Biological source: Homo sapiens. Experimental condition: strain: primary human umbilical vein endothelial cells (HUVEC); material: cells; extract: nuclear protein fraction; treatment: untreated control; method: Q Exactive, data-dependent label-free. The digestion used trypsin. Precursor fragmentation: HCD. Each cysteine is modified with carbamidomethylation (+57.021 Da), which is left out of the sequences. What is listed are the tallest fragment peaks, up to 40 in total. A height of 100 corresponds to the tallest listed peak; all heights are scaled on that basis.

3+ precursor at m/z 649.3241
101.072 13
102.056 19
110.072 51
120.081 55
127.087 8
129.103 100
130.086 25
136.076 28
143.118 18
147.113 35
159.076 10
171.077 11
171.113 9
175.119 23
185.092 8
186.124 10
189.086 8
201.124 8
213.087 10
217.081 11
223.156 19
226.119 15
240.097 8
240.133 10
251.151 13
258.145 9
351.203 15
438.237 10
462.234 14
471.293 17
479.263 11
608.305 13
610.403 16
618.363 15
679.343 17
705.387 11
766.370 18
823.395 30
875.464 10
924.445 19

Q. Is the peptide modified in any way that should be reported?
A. No, nothing to report.

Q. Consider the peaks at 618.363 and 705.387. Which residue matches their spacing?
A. The gap is 87.024, which matches serine (S), residue mass 87.032.

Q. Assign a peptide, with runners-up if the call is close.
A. KAVTAFSSTETGSAEQGFK
Probability: 0.99
Competing matches: none in contention

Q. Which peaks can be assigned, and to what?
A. imm. Q = 101.072; imm. E = 102.056; imm. F = 120.081; y1-H2O = 129.103; y1-NH3 = 130.086; internal AV-CO = 143.118; y1 = 147.113; internal TG = 159.076; internal ST-H2O = 171.077; internal AV = 171.113; internal ST = 189.086; internal VT = 201.124; y4++ = 240.133; y3 = 351.203; b9-H2O++ = 438.237; y4-NH3 = 462.234; b5 = 471.293; y4 = 479.263; y5 = 608.305; b6 = 618.363; y6 = 679.343; b7 = 705.387; y7 = 766.370; y8 = 823.395; b9-H2O = 875.464; y9 = 924.445

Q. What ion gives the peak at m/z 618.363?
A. That peak, m/z 618.363, is b6: the first 6 residues (KAVTAF), charge 1+.

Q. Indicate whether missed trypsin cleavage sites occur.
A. Total missed: 1 (after K1).